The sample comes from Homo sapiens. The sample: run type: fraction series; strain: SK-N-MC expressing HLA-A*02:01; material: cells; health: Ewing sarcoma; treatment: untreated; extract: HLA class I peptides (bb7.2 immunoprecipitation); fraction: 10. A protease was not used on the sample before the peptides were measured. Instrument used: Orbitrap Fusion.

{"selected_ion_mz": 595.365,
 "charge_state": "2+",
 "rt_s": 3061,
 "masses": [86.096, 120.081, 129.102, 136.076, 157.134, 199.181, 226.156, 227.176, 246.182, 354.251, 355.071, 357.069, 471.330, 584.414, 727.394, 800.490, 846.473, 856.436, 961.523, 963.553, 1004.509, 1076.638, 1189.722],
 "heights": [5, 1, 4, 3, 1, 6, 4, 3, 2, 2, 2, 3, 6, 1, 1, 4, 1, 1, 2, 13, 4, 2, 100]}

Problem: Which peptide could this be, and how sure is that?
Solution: {"LLYSEIPKKV": 0.99}

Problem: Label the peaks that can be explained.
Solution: 246.18: y(2) +KV, 471.33: y(4) +PK, 584.41: y(5) +I, 800.49: y(7) +SE, 963.55: y(8) +Y, 1076.64: y(9) +L, 227.18: b(2) +LL, 199.18: a(2), 1189.72: p, 354.25: internal PKK, 86.10: imm(L/I), 136.08: imm(Y)

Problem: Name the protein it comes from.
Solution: Dipeptidyl peptidase 9 (DPP9, Q86TI2), residues 86 to 95.